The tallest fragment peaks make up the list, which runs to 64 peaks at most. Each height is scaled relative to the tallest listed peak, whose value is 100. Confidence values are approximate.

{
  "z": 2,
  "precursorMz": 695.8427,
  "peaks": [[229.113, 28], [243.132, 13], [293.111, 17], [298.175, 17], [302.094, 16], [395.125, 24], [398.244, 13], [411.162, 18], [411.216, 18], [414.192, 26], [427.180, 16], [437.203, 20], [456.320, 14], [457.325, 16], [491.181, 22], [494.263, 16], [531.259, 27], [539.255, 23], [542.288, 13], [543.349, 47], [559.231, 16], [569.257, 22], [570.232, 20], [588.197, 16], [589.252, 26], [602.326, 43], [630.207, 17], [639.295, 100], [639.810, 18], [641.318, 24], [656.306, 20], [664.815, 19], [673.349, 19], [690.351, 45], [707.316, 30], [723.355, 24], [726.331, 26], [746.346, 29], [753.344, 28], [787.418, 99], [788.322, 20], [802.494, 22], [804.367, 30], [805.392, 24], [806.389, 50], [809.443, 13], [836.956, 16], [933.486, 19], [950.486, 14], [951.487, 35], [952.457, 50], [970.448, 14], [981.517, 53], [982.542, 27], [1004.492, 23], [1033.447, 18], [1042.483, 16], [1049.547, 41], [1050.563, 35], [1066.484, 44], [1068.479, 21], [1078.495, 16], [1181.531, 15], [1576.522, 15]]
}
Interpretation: LPNNFDIEAAMR
P(correct): 90%
Theoretical neutral mass: 1389.6711 Da; Error: -0.2 ppm; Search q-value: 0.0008; Measured neutral mass: 1389.671 Da
Peak identities: 690.351 = y6; 805.392 = y7; 952.457 = y8; 1066.484 = y9; 639.295 = y11++; 569.257 = b5-NH3; 1068.479 = b10-NH3

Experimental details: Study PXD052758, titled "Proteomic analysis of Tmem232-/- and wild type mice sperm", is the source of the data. The sample was obtained from Mus musculus. Conditions of this sample: material: sperm from caudal epididymis; time: 8 weeks old; multiplexed genotypes: Tmem232 knockout and wild type. Cleavage enzyme: trypsin. Acquisition instrument: timsTOF Pro. Charge deconvolution was applied to those fragments whose charge was readable.